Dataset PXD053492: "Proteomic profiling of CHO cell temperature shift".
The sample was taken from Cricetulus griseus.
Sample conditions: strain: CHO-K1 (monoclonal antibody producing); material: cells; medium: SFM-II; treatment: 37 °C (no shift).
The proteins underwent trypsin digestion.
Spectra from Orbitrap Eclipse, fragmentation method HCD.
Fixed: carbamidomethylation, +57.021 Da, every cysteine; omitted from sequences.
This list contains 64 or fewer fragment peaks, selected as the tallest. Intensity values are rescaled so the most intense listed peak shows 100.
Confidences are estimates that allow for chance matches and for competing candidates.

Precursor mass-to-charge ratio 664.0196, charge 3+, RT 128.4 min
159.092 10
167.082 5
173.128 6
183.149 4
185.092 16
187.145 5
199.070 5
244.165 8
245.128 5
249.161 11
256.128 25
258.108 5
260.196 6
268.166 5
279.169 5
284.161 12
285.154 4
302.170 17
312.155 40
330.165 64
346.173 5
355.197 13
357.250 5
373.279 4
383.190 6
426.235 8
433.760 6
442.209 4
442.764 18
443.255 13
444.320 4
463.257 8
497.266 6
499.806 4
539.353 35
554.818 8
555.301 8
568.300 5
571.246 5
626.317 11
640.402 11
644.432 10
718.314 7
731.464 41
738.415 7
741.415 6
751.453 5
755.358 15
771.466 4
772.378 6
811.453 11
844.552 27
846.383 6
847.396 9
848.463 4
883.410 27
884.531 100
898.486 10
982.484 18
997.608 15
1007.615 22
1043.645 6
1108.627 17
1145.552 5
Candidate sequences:
* (ac)-AAAVAAAGAGEPLSPDELLPK | 99%
Modified residues: acetylation on the N-terminus
Chemical formula: C88H144N22O30
Precursor mass error: -2.5 ppm
Share of listed intensity explained: 16%
Cleavages seen: 11 of 20
Observed mass: 1989.037 Da
Residues the ladder does not order: A1-A2, G8-E11, P12-L13, P15-L18, P20-K21
Fragment matches: {"b2-H2O": 167.082, "b2": 185.092, "y2": 244.165, "b3": 256.128, "b4": 355.197, "y3": 357.250, "b5": 426.235, "b6": 497.266, "y10^2+": 554.818, "b7": 568.300, "y7": 811.453, "y8": 898.486, "y10": 1108.627}